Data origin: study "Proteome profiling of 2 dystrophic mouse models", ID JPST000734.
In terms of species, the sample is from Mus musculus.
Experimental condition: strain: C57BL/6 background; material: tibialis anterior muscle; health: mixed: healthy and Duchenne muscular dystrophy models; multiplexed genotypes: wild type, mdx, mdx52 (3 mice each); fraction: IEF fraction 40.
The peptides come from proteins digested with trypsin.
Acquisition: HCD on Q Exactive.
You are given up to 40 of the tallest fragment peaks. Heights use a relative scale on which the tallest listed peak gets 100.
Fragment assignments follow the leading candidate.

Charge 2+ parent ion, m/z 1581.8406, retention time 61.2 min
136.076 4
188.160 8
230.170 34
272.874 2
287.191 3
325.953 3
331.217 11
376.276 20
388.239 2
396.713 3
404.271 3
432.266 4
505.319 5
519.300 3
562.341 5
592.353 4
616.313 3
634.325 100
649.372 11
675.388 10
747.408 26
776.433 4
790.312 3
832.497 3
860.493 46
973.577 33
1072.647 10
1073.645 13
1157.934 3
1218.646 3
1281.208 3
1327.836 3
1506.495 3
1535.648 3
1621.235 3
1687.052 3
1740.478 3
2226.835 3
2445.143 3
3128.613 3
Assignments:
mz,ion
136.076,imm. Y
230.170,whole tag
331.217,b1
376.276,y1
404.271,a2
432.266,b2
505.319,y2
519.300,b3
592.353,y3
616.313,b4-H2O
634.325,b4
747.408,b5
832.497,a6
860.493,b6
973.577,b7
1072.647,b8
1073.645,b8 iso1
Best hit: [TMT6plex]-TTSDLLLVM[Oxidation]SNLYSLNAGSLTMSEK[TMT6plex]
Conf.: 0.50
Runners-up: [TMT6plex]-TTSDLLLVMSNLYSLNAGSLTM[Oxidation]SEK[TMT6plex] (0.40)
Taxon: Mus musculus; Neutral mass: 3161.667 Da